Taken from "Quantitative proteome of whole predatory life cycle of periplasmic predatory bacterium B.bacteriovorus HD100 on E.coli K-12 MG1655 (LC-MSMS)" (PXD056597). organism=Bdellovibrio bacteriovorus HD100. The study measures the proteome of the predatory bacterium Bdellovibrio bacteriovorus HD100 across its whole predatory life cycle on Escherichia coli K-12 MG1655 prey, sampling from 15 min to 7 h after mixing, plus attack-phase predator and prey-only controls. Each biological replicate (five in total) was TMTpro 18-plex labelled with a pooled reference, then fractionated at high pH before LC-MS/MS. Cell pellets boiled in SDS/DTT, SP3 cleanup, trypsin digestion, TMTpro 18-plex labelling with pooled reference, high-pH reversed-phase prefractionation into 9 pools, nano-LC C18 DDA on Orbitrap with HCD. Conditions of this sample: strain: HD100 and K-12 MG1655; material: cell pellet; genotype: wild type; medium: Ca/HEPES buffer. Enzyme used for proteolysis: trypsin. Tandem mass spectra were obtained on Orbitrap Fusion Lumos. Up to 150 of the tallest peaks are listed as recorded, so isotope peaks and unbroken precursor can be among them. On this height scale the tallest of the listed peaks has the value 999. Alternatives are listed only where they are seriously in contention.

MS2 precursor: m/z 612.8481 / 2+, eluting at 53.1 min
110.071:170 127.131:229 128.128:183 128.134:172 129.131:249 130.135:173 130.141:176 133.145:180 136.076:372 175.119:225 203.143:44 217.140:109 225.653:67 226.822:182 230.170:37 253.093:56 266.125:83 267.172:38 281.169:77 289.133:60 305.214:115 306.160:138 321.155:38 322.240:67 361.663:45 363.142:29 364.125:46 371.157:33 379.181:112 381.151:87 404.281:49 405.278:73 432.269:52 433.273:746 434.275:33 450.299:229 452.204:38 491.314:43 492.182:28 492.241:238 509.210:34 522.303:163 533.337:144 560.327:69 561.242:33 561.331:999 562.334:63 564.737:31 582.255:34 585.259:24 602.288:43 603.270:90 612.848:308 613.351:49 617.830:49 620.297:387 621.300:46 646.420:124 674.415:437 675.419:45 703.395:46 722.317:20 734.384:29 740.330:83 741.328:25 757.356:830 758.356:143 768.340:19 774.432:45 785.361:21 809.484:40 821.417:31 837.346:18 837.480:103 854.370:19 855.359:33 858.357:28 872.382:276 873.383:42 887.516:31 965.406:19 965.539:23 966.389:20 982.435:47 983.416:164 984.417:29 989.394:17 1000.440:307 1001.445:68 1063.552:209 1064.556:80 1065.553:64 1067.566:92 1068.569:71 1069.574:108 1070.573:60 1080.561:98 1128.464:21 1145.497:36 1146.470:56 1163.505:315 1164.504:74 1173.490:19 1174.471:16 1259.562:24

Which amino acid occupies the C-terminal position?
R, arginine.

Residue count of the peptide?
8 residues in total.

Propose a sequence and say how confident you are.
(tmtpro)-VSPDAIYR
Assignment confidence: 0.99

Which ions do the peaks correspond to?
y1: 175.119
y4: 522.303
y6: 734.384
y7: 821.417
b1: 404.281
b2: 491.314
b4: 703.395
b5: 774.432
b6: 887.516
y2-NH3: 321.155
p^2: 612.848
immonium Y: 136.076
whole tag: 305.214
reporter: 127.131
reporter: 128.128
reporter: 128.134
reporter: 129.131
reporter: 130.135
reporter: 130.141
reporter: 133.145
p^2+i: 613.351
Probable co-eluting peptide: (tmtpro)-QQLYQDHQWMR, 3+, precursor 612.97. Ions: y2 306.160, y3 492.241, b2 561.331, y4 620.297, b3 674.415, y5 757.356, b4 837.480, y6 872.382, b5 965.539, y7 1000.440, b6 1080.561, y8 1163.505